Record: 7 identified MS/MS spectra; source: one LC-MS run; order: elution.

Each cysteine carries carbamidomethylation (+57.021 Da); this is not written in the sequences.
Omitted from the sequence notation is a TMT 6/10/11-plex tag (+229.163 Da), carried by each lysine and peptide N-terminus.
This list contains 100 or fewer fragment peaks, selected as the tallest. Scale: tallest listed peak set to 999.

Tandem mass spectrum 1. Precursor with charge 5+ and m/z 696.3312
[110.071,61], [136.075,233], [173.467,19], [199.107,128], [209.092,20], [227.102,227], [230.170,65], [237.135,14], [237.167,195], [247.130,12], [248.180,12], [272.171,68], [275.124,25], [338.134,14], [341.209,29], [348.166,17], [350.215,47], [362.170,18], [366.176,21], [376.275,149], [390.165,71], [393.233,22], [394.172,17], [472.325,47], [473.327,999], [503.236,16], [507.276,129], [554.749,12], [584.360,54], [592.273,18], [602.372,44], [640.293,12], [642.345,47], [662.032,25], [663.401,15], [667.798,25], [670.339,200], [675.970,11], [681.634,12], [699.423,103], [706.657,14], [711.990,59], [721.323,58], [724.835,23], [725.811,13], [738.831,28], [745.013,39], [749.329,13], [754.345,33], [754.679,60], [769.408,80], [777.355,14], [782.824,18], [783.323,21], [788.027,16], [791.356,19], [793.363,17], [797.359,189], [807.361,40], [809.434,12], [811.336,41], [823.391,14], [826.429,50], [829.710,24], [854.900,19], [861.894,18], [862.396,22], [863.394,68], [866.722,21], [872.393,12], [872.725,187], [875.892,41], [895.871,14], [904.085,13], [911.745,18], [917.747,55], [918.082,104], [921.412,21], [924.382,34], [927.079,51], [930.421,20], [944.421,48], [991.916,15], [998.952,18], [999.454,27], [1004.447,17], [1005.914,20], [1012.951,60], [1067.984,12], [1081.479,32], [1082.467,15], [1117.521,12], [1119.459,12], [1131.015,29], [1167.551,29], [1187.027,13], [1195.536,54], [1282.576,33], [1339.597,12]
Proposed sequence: YNYVGPEDDGHHHHHHVEPEYPEPK
Probability: 99%
PTMs: only the fixed ones
Formula: C151[13C]8H219N41[15N]2O46
Theoretical neutral mass: 3476.6328 Da
Bond coverage: 22 of 24
Annotation:
ion	m/z
imm(H)	110.071
imm(Y)	136.075
int. PE-CO	199.107
int. PE-H2O	209.092
int. PE	227.102
intact tag	230.170
int. HV	237.135
y2++	237.167
int. HH-CO	247.130
int. HH	275.124
y4-H2O++	341.209
int. HVE-H2O	348.166
y4++	350.215
int. HVE	366.176
y1	376.275
int. PEY	390.165
b1	393.233
y2	473.327
int. HHVE	503.236
b2	507.276
y3-H2O	584.360
y3	602.372
a3	642.345
b3	670.339
y4	699.423
b16+++	721.323
b11++	738.831
b17+++	754.345
b17+++ 13C	754.679
b4	769.408
b18+++	797.359
b12++	807.361
b5	826.429
b19+++	829.710
b20+++	872.725
b13++	875.892
b21+++	927.079
b14++	944.421
b15++	1012.951
b16++	1081.479
b17++	1131.015
b8	1167.551
b18-NH3++	1187.027
b18++	1195.536
b9	1282.576
b10	1339.597

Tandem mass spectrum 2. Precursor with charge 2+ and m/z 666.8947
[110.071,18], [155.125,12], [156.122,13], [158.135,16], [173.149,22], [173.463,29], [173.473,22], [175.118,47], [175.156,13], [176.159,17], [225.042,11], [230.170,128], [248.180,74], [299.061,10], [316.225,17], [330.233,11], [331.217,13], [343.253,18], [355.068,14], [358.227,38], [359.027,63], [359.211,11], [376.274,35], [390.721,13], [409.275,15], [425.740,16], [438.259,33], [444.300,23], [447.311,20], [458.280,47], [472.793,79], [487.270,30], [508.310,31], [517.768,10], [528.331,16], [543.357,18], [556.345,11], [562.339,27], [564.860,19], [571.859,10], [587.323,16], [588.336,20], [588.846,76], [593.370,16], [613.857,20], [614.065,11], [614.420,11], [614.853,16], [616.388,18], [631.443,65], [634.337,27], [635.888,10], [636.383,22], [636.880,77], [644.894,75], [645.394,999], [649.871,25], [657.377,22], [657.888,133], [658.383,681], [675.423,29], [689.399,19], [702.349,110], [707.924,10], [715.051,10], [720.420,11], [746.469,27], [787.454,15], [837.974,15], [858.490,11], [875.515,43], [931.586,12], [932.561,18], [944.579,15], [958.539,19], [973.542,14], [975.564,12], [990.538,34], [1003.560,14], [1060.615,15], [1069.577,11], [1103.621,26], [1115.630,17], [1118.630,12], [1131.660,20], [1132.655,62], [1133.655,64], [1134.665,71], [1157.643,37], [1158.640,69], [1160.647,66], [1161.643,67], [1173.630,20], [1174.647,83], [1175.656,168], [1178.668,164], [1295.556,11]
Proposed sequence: LDEDVKR
Probability: 95%
PTMs: only the fixed ones
Formula: C52[13C]8H103N13[15N]2O18
Theoretical neutral mass: 1331.7815 Da
Bond coverage: 5 of 6
Annotation:
ion	m/z
y1	175.118
intact tag	230.170
b1	343.253
y5++	438.259
b2	458.280
b3	587.323
y3-NH3	614.420
y3	631.443
p-H2O++	657.888
p-NH3++	658.383
b4	702.349
y4	746.469
y5-NH3	858.490
y5	875.515
y6	990.538

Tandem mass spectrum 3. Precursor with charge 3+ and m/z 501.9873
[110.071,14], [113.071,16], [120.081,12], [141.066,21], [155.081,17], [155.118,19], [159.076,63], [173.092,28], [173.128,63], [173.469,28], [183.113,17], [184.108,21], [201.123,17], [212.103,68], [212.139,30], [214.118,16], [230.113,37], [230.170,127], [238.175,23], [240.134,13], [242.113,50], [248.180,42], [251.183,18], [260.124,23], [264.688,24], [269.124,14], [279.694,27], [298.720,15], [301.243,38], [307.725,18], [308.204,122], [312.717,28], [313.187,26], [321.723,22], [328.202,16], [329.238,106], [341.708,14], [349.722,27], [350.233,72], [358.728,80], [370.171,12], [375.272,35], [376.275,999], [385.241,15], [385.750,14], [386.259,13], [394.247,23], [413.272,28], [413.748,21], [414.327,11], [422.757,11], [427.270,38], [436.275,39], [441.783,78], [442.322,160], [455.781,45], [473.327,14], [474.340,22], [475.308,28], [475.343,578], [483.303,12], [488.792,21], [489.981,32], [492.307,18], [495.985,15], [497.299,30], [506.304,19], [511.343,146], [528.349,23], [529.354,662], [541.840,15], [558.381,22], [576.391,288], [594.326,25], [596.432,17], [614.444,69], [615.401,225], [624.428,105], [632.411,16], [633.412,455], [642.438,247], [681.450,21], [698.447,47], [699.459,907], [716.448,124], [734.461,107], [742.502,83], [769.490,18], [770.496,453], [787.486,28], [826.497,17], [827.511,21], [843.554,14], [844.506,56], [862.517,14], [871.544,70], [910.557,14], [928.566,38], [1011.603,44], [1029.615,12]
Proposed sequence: VLSIGATGTVK
Probability: 99%
PTMs: only the fixed ones
Formula: C62[13C]8H124N14[15N]2O19
Theoretical neutral mass: 1502.9438 Da
Bond coverage: 10 of 10
Annotation:
ion	m/z
int. TG-H2O	141.066
int. AT-H2O	155.081
int. TG	159.076
int. AT	173.092
int. LS-CO	173.128
int. LS-H2O	183.113
int. LS	201.123
int. GAT-H2O	212.103
int. GAT	230.113
intact tag	230.170
y2++	238.175
int. TGT-H2O	242.113
int. TGT	260.124
y3-H2O++	279.694
a1	301.243
y4-H2O++	308.204
b1	329.238
y5-H2O++	358.728
y1	376.275
y6-H2O++	394.247
a2	414.327
y7-H2O++	422.757
b2	442.322
y2	475.343
p-H2O+++	495.985
b3-H2O	511.343
b3	529.354
y3-H2O	558.381
y3	576.391
a4	614.444
y4-H2O	615.401
b4-H2O	624.428
y4	633.412
b4	642.438
b5-H2O	681.450
b5	699.459
y5-H2O	716.448
y5	734.461
a6	742.502
b6	770.496
y6-H2O	787.486
a7	843.554
y7-H2O	844.506
y7	862.517
b7	871.544
b8-H2O	910.557
b8	928.566
b9-H2O	1011.603
b9	1029.615

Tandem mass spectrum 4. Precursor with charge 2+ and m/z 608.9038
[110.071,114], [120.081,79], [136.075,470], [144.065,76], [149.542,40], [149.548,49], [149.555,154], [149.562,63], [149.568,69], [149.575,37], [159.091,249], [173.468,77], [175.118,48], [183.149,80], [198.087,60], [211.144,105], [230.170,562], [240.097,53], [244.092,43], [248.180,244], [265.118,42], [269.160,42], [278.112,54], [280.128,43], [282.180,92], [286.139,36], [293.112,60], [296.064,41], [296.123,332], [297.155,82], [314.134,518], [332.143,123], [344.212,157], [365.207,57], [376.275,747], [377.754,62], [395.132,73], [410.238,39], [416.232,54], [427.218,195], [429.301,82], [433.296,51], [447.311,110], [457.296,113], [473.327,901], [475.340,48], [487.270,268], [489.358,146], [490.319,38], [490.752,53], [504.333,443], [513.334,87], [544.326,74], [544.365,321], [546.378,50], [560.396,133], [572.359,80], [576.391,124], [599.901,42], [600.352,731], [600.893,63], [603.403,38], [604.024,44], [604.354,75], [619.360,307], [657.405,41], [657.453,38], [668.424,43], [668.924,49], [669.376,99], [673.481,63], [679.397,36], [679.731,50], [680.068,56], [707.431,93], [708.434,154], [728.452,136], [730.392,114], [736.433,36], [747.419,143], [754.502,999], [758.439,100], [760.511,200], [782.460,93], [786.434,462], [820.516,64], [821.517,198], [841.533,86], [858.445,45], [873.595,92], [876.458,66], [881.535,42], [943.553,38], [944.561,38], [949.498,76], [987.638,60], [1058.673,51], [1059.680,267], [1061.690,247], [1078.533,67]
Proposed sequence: NISLALK
Probability: 90%
PTMs: only the fixed ones
Formula: C50[13C]8H103N11[15N]2O14
Theoretical neutral mass: 1215.7957 Da
Bond coverage: 6 of 6
Annotation:
ion	m/z
intact tag	230.170
b1	344.212
y1	376.275
a2	429.301
b2	457.296
y2	489.358
b3	544.326
y3	560.396
p-H2O++	599.901
y4	673.481
b5	728.452
y5	760.511
b6	841.533
y6	873.595
Further peaks fit a co-eluting peptide: DAALWYEQDGAK (3+), giving b2 416.232, y2 447.311, b3 487.270, y3 504.333, b4 600.352, y4 619.360, y5 747.419, b5 786.434, y6 876.458, b6 949.498, b7 1078.533

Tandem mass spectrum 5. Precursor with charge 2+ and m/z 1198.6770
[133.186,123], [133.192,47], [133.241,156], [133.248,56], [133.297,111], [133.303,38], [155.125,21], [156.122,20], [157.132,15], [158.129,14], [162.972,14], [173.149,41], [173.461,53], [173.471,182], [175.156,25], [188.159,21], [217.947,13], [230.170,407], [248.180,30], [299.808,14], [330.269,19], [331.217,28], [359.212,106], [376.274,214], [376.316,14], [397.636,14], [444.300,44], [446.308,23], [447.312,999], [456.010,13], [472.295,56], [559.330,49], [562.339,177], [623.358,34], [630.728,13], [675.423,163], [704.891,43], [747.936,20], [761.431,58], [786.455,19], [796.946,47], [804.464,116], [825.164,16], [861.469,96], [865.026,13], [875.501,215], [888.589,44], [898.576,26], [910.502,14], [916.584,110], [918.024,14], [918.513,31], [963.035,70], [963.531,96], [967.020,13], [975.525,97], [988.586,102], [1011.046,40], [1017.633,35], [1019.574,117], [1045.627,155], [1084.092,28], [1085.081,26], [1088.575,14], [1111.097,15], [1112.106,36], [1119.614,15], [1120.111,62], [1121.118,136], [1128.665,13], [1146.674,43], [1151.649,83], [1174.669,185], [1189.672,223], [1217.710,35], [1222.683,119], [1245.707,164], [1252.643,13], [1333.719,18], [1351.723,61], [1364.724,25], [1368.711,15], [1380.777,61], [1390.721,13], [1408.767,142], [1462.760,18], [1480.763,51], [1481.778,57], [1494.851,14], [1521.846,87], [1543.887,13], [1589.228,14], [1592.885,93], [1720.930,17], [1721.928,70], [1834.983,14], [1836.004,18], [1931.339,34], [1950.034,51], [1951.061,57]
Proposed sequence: ELSKEEAYIAELDAK
Probability: 99%
PTMs: only the fixed ones
Formula: C99[13C]12H181N20[15N]3O34
Theoretical neutral mass: 2395.3455 Da
Bond coverage: 14 of 14
Annotation:
ion	m/z
intact tag	230.170
a1	331.217
b1	359.212
y1	376.274
a2	444.300
y2	447.312
b2	472.295
b3	559.330
y3	562.339
b7++	623.358
y4	675.423
b8++	704.891
b9++	761.431
y5-H2O	786.455
b10++	796.946
y5	804.464
b11++	861.469
y6	875.501
a4	888.589
b4-H2O	898.576
b4	916.584
y13++	963.035
y13++ 13C	963.531
b13-NH3++	967.020
b13++	975.525
y7	988.586
b14++	1011.046
a5	1017.633
y14++	1019.574
b5	1045.627
a6	1146.674
y8	1151.649
b6	1174.669
p-H2O++	1189.672
a7	1217.710
y9	1222.683
b7	1245.707
y10-H2O	1333.719
y10	1351.723
a8	1380.777
b8	1408.767
y11-H2O	1462.760
y11	1480.763
y11 13C	1481.778
b9	1521.846
b10	1592.885
b11	1721.928
b13	1950.034

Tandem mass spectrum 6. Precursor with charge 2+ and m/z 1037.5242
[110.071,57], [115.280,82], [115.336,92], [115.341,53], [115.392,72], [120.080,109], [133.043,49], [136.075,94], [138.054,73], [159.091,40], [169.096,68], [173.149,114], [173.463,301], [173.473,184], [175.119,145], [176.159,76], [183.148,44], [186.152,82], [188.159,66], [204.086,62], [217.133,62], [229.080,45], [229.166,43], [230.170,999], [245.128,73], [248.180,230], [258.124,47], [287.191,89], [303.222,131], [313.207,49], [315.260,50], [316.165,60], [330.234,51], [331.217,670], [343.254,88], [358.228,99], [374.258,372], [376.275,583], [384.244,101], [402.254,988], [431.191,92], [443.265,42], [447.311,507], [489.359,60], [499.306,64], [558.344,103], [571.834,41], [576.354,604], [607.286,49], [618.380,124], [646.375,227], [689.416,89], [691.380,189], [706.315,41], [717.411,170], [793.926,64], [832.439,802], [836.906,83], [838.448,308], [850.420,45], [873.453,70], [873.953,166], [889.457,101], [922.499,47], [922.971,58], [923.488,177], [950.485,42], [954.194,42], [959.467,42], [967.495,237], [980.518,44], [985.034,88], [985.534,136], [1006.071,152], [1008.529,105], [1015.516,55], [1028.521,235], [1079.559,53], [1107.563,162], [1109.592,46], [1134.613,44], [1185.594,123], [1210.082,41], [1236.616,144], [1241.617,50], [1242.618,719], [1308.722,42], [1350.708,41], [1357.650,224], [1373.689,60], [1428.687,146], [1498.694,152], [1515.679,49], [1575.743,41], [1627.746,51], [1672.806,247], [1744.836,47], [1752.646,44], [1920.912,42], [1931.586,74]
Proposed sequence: TAPFADGFAEFDEAK
Probability: 99%
PTMs: only the fixed ones
Formula: C90[13C]8H142N18[15N]2O29
Theoretical neutral mass: 2073.0461 Da
Bond coverage: 13 of 14
Annotation:
ion	m/z
imm(F)	120.080
int. AP	169.096
int. PF-CO	217.133
intact tag	230.170
int. PF	245.128
a1	303.222
int. APF	316.165
b1	331.217
a2	374.258
y1	376.275
b2-H2O	384.244
b2	402.254
int. PFAD	431.191
y2	447.311
b3	499.306
y3-H2O	558.344
y3	576.354
a4	618.380
b4	646.375
a5	689.416
y4	691.380
b5	717.411
b6	832.439
y13++	836.906
y5	838.448
b7	889.457
y6	967.495
p-H2O++	1028.521
b9	1107.563
y8	1185.594
b10	1236.616
y9	1242.618
y10	1357.650
y11	1428.687
b12	1498.694
y12	1575.743
b13	1627.746
y13	1672.806

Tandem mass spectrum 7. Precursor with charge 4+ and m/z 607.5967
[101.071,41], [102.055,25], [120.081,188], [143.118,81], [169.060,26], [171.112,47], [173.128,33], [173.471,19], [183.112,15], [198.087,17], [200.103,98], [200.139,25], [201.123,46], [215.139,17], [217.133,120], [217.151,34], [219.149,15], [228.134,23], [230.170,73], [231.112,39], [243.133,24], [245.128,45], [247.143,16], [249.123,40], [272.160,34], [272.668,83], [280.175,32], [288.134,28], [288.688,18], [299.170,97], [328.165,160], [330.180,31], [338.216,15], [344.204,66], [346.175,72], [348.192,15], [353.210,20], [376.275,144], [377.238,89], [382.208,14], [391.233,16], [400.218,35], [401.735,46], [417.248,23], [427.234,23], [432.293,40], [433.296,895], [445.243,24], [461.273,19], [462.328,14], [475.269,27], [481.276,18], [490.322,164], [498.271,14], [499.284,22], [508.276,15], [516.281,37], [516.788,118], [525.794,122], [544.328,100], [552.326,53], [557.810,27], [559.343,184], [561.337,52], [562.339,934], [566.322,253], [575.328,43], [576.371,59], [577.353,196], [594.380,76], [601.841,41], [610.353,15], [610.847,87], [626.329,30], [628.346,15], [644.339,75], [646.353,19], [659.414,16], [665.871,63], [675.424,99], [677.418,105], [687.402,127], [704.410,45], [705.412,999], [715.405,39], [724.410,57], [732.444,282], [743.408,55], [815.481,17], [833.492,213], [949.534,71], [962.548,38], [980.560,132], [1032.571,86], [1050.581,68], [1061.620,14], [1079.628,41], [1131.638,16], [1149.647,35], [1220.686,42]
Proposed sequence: FLSQPFTVAQVFTGIEGK
Probability: 99%
PTMs: only the fixed ones
Formula: C109[13C]8H181N23[15N]2O30
Theoretical neutral mass: 2426.3615 Da
Bond coverage: 16 of 17
Annotation:
ion	m/z
imm(Q)	101.071
imm(E)	102.055
imm(F)	120.081
int. VA-CO	143.118
int. VA	171.112
int. LS-CO	173.128
int. LS-H2O	183.112
int. AQ	200.103
int. QV-CO	200.139
int. LS	201.123
int. IE-CO	215.139
int. PF-CO	217.133
y2++	217.151
int. VF-CO	219.149
int. QV	228.134
intact tag	230.170
int. FT-H2O	231.112
int. IE	243.133
int. PF	245.128
int. VF	247.143
int. FT	249.123
int. TVA	272.160
y3-H2O++	272.668
int. VAQ	299.170
int. PFT-H2O	328.165
int. FTV-H2O	330.180
y4++	338.216
int. PFT	346.175
int. FTV	348.192
y1	376.275
b1	377.238
int. TVAQ	400.218
y6++	417.248
y2	433.296
int. PFTV	445.243
a2	462.328
b2	490.322
int. PFTVA	516.281
y3-H2O	544.328
b3-H2O	559.343
y3	562.339
b3	577.353
int. PFTVAQ	644.339
y4	675.424
a4	677.418
b4-H2O	687.402
b4	705.412
y5	732.444
y6-H2O	815.481
y6	833.492
b6	949.534
y7-H2O	962.548
y7	980.560
b7-H2O	1032.571
b7	1050.581
y8-H2O	1061.620
y8	1079.628
b8-H2O	1131.638
b8	1149.647
b9	1220.686

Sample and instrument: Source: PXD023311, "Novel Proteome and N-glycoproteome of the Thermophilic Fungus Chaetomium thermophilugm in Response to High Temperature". Sample organism: Thermochaetoides thermophila. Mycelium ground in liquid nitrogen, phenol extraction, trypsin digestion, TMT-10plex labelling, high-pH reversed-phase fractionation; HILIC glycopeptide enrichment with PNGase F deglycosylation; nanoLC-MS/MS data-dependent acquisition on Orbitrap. Recorded for this sample: strain: CGMCC 3.17990; material: mycelium; medium: CCM medium; time: 3 days growth; temperature: 30, 50 and 55 °C mixed in one TMT set; fraction: 9. Protease used: trypsin. Spectra were acquired by HCD fragmentation; the instrument was Q Exactive Plus.